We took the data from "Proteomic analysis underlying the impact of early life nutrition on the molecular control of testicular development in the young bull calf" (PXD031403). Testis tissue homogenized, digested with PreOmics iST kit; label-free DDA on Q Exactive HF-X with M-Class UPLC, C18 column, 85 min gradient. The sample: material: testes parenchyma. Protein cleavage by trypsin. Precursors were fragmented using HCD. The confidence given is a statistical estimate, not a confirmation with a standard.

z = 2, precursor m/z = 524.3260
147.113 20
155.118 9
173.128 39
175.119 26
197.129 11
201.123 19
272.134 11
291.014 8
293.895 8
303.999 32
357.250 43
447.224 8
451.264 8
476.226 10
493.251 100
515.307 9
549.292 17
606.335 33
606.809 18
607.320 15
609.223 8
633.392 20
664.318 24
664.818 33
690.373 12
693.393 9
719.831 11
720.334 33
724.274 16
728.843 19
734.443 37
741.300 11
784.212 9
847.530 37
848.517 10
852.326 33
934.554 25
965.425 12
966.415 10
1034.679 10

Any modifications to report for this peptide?
Modifications to report: none.

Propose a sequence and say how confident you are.
1. LSLTYLPIK (99%)

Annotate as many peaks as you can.
* 357.250 = y3
* 173.128 = a2
* 734.443 = y6
* 847.530 = y7
* 934.554 = y8
* 147.113 = y1
* 633.392 = y5
* 201.123 = b2

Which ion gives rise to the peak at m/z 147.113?
Peak m/z 147.113 -> y1: the last residue (K), charge 1+.